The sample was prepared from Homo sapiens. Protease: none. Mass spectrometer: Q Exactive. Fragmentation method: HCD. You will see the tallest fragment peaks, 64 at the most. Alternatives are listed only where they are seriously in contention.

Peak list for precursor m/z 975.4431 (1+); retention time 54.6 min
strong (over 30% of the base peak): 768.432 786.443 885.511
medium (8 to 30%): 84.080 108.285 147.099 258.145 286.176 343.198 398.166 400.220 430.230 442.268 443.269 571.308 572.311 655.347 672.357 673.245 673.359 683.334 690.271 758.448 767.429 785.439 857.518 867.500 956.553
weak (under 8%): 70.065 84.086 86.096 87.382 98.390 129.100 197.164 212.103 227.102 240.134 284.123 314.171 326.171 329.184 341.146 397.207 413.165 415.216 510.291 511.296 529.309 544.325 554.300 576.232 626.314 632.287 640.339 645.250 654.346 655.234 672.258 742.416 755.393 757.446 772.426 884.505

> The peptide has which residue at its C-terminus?
That is leucine or isoleucine (L/I).

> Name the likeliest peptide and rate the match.
YEGPENPGL (confidence 99%)

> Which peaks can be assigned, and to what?
* 70.065 = immonium P
* 86.096 = immonium L/I
* 286.176 = y3
* 400.220 = y4
* 576.232 = b5
* 626.314 = y6
* 672.258 = b6-H2O
* 673.245 = b6-NH3
* 683.334 = y7
* 690.271 = b6

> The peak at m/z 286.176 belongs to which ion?
m/z 286.176 is assigned as y3, that is, the last 3 residues (PGL), charge 1+.